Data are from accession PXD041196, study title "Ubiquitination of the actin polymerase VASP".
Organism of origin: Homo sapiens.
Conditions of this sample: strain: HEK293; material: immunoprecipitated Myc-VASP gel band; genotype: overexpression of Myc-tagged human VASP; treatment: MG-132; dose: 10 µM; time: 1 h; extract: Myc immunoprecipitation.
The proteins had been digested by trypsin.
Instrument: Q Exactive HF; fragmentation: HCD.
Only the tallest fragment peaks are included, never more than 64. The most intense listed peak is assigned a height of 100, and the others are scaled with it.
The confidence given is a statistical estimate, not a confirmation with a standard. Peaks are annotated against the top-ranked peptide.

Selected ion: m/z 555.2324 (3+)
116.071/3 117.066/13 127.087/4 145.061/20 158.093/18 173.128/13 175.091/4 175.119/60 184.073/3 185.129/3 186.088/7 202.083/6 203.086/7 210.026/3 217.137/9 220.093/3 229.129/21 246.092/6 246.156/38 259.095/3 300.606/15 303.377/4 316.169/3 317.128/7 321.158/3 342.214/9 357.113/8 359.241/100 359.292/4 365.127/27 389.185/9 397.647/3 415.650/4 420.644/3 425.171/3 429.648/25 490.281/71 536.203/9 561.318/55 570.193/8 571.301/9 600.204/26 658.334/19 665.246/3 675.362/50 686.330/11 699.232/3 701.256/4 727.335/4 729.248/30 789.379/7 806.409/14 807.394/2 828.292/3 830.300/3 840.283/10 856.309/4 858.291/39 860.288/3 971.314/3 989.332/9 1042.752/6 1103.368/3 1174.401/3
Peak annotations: 175.119 is y(1) +R, 246.156 is y(2) +A, 359.241 is y(3) +L, 490.281 is y(4) +M, 561.318 is y(5) +A, 675.362 is y(6) +N, 806.409 is y(7) +M, 145.061 is b(2) +SG, 202.083 is b(3) +G, 729.248 is b(8), 858.291 is b(9) +E, 989.332 is b(10) +M, 1103.368 is b(11) +N, 1174.401 is b(12) +A, 158.093 is y(1)-17, 229.129 is y(2)-17, 342.214 is y(3)-17, 658.334 is y(6)-17, 789.379 is y(7)-17, 184.073 is b(3)-18, 665.246 is b(8)-64, 840.283 is b(9)-18, 971.314 is b(10)-18, 117.066 is a(2), 701.256 is a(8), 830.300 is a(9), 175.091 is internal-AM-28, 185.129 is internal-LA, 186.088 is internal-NA, 203.086 is internal-AM, 246.092 is internal-MN, 316.169 is internal-AML, 317.128 is internal-MNA
Potential peptides:
1. SGGGGLM[Oxidation]EEMNAMLAR and an aluminium ion in place of three protons (+23.958 Da), position not fixed by the fragments 0.90
Source protein: Vasodilator-stimulated phosphoprotein (VASP, P50552)
Protein positions: 258-273
Species: Homo sapiens
Measured neutral mass: 1662.675 Da